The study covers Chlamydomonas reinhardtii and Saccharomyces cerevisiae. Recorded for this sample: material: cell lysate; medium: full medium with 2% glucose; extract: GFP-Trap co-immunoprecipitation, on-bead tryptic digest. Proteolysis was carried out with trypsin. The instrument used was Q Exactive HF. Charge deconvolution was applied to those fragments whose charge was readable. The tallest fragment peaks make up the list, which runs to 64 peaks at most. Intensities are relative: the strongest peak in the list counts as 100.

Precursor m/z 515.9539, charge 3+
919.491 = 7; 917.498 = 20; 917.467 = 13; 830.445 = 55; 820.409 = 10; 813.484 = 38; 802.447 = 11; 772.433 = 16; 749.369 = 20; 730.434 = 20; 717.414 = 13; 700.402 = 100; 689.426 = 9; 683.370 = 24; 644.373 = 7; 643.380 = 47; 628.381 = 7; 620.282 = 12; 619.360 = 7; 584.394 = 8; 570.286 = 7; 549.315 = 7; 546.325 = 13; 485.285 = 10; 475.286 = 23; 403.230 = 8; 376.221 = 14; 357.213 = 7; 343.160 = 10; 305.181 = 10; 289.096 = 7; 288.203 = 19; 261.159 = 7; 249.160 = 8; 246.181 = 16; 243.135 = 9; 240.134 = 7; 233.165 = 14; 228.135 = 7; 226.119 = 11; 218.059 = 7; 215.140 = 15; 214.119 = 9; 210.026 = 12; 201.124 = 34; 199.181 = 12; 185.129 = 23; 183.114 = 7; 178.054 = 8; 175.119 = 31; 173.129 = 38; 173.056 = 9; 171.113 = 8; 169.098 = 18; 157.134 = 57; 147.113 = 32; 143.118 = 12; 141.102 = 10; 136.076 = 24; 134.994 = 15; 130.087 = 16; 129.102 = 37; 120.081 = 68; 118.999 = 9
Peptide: AIFAGC(+57.02)IIGPAVASAK
Reliability: 0.99
Other contenders: none close
Modified residues: carbamidomethylation on C6
Precursor mass error: +0.9 ppm
Backbone bonds with an ion: 11 of 15
Protein: 1,3-beta-glucan synthase component FKS1 (FKS1, P38631)
Protein positions: 1809-1824
Taxon: Saccharomyces cerevisiae
Neutral mass: 1544.840 Da
Assignments:
147.113: y1+
305.181: y3+
376.221: y4+
475.286: y5+
546.325: y6+
643.380: y7+
700.402: y8+
813.484: y9+
185.129: b2+
403.230: b4+
620.282: b6+
129.102: y1-H2O+
130.087: y1-NH3+
201.124: y2-NH3+
683.370: y8-NH3+
157.134: a2+
141.102: int PA-CO
143.118: int IG-CO
169.098: int PA
171.113: int IG
218.059: int GC(+57.02)
226.119: int GPA
233.165: int IF-CO
261.159: int IF
289.096: int AGC(+57.02)
120.081: imm. F